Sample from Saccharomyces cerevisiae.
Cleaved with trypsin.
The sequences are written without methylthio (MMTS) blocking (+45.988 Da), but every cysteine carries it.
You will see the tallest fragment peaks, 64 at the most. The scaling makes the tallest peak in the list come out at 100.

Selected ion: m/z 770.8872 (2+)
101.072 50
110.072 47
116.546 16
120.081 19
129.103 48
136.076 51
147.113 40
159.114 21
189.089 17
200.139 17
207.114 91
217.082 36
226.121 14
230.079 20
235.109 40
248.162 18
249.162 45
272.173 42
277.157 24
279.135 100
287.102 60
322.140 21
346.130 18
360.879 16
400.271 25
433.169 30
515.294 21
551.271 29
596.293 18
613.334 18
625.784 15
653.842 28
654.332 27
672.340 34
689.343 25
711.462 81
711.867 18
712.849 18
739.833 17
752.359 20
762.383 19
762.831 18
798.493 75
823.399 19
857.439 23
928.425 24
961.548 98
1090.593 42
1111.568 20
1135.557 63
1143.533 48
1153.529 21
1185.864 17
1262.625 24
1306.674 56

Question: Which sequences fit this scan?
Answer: SFSEEYSPTIKPR
Est. probability: 0.99
Other contenders: nothing close

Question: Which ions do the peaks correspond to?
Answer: 961.548 is y8; 207.114 is a2; 711.462 is y6; 798.493 is y7; 1306.674 is y11; 136.076 is immonium Y; 272.173 is y2; 1090.593 is y9; 235.109 is b2; 433.169 is b4-H2O; 653.842 is y11++; 400.271 is y3; 322.140 is b3; 120.081 is immonium F; 762.383 is prec-NH3++; 346.130 is int(SEE)

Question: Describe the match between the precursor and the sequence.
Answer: The calculated value is m/z 770.8857, and the resulting error is +1.9 ppm.

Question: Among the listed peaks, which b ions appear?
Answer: b2 and b3.